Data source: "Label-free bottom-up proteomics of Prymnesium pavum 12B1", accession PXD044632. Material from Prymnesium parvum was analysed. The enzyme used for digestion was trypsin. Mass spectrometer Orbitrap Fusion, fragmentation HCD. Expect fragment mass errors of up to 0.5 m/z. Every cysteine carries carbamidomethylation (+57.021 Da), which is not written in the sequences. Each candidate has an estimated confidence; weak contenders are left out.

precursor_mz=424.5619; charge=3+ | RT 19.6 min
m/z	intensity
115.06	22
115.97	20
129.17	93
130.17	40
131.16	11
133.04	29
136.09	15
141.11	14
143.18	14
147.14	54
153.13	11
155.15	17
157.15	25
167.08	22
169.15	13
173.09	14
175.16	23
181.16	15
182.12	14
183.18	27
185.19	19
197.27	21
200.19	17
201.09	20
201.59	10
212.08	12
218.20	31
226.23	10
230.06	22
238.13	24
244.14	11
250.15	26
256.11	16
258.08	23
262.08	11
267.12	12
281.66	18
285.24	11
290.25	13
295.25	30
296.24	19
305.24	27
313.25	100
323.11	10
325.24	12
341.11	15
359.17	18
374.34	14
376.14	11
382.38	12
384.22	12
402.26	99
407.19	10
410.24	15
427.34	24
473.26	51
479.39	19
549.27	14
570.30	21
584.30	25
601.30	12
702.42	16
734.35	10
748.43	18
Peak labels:
y1 +K: 147.14
y2 +A: 218.20
y3 +S: 305.24
y4 +P: 402.26
y5 +A: 473.26
y6 +Q: 601.30
y7 +T: 702.42
b2 +KA: 200.19
b3 +I: 313.25
b3^2: 157.15
b4 +P: 410.24
b5 +C: 570.30
y1-18: 129.17
y4-18: 384.22
b2-17: 183.18
b3-18: 295.25
a3: 285.24
Best match: KAIPCTQAPSAK (secure, 99%)
PTMs: only the fixed ones
Elemental formula: C54H94N16O17S
Intensity explained: 45%
Bonds covered: 10 of 11
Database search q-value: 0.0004
Species: Prymnesium parvum
Observed mass: 1270.664 Da